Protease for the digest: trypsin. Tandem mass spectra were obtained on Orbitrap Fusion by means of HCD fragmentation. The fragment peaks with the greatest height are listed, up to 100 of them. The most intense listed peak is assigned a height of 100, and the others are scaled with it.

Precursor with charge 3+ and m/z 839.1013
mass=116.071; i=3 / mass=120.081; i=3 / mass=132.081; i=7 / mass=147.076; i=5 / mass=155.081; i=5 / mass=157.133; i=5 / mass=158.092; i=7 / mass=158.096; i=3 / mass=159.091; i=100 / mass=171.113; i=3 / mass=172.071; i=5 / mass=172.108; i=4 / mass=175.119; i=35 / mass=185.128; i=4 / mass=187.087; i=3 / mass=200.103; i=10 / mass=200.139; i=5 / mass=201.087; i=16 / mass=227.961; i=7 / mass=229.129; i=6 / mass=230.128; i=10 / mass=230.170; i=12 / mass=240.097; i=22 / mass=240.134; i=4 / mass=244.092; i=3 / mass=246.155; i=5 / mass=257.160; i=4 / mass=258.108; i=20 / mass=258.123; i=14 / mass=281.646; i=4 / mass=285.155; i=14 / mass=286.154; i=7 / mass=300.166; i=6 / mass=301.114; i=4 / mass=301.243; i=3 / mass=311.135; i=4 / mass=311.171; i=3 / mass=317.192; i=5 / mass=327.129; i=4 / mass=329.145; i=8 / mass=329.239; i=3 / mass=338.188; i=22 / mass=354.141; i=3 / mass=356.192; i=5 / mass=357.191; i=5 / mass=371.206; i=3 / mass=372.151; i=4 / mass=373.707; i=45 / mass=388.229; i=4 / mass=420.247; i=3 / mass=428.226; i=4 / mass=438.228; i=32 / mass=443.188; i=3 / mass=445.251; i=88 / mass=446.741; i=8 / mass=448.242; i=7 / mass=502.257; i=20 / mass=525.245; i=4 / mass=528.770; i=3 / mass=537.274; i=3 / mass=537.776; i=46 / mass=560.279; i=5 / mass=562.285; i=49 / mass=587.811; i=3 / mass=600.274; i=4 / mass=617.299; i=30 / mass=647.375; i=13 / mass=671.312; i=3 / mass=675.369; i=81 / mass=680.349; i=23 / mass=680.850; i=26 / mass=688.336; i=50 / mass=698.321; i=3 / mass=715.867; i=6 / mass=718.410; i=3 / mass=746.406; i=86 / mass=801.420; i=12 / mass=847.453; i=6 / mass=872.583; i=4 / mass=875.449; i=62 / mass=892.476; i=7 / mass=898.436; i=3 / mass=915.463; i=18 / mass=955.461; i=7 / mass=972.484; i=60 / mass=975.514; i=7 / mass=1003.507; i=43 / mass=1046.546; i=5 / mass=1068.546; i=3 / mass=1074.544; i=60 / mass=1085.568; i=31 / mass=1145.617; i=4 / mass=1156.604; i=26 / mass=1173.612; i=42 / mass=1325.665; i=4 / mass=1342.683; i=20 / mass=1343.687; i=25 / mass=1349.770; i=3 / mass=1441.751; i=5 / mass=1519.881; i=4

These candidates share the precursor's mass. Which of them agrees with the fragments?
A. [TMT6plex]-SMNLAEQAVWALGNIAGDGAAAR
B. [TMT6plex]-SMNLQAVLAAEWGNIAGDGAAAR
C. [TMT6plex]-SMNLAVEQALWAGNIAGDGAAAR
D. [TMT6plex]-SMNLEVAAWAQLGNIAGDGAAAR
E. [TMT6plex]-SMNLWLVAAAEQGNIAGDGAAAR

[TMT6plex]-SMNLAEQAVWALGNIAGDGAAAR, option A. The number of matched b and y ions is 23 for A, 14 for B, 17 for C, 15 for D and 14 for E.

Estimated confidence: firm
Fragment ions:
- 175.119: y1
- 246.155: y2
- 317.192: y3
- 388.229: y4
- 445.251: y5
- 560.279: y6
- 617.299: y7
- 688.336: y8
- 801.420: y9
- 915.463: y10
- 972.484: y11
- 1085.568: y12
- 1156.604: y13
- 1342.683: y14
- 1441.751: y15
- 448.242: b2
- 562.285: b3
- 675.369: b4
- 746.406: b5
- 875.449: b6
- 1003.507: b7
- 1074.544: b8
- 1173.612: b9
- 158.092: y1-NH3
- 229.129: y2-NH3
- 300.166: y3-NH3
- 371.206: y4-NH3
- 428.226: y5-NH3
- 600.274: y7-NH3
- 671.312: y8-NH3
- 898.436: y10-NH3
- 955.461: y11-NH3
- 1068.546: y12-NH3
- 1325.665: y14-NH3
- 420.247: a2
- 647.375: a4
- 718.410: a5
- 847.453: a6
- 975.514: a7
- 1046.546: a8
- 1145.617: a9
- 157.133: LA-CO internal
- 171.113: AV internal
- 172.071: GN internal
- 172.108: QA-CO internal
- 185.128: LA internal
- 200.103: QA internal
- 201.087: AE internal
- 230.128: WA-CO internal
- 240.097: EQ-H2O internal
- 244.092: AGD internal
- 258.108: EQ internal
- 258.123: WA internal
- 285.155: LGN internal
- 286.154: VW internal
- 301.114: AGDG internal
- 311.135: AEQ-H2O internal
- 329.145: AEQ internal
- 356.192: ALGN internal
- 357.191: AVW internal
- 159.091: imm(W)
- 230.170: intact tag
- 1343.687: y14 isotope